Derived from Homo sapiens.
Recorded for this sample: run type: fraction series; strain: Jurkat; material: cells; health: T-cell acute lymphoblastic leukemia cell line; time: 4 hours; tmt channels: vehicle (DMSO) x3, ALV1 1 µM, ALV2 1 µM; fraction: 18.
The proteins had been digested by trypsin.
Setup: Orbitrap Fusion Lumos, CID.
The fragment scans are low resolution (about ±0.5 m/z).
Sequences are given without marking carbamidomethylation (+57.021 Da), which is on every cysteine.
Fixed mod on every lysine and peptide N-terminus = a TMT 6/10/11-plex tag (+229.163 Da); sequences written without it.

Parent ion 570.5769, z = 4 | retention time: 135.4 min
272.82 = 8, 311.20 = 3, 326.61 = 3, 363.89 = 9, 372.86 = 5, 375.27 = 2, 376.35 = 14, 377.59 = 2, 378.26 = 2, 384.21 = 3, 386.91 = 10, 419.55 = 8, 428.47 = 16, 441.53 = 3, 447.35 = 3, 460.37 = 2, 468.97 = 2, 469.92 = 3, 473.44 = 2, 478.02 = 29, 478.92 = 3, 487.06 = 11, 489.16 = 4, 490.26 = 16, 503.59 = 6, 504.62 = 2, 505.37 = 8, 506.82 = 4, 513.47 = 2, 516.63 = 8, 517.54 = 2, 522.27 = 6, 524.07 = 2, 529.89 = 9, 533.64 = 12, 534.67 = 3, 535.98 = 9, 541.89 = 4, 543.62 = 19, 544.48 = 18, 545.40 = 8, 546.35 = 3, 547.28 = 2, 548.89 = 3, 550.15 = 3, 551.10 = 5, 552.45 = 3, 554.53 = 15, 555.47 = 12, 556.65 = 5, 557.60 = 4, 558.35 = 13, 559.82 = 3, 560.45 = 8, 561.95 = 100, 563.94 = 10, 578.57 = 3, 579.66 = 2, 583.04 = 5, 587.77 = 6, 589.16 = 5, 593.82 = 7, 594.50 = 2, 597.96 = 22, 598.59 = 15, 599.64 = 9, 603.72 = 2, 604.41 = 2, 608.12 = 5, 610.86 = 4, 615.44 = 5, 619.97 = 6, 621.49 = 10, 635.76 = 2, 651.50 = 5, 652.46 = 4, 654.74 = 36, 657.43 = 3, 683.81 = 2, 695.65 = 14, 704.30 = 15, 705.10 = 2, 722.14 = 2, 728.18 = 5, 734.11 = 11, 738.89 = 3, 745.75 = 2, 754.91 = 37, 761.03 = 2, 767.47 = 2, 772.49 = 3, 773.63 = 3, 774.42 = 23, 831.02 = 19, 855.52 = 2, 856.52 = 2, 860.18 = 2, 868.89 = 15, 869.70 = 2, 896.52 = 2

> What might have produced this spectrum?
{"MVNPTTVLESPHSLPAK": "99%"}

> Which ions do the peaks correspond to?
mz,ion
754.91,y12++
654.74,y10++
597.96,y9++
543.62,b8++
868.89,b14++
704.30,y11++
376.35,y1
533.64,y8++
272.82,y3++
447.35,y2
657.43,y4
772.49,b5
460.37,b2

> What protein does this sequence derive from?
E3 ubiquitin-protein ligase HUWE1 (HUWE1, Q7Z6Z7), residues 1209 to 1225.

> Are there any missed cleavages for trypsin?
Missed cleavages: none.

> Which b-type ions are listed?
b2, b5, b8 and b14.

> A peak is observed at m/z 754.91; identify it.
m/z 754.91 corresponds to y12++, i.e. the last 12 residues (TVLESPHSLPAK), charge 2+.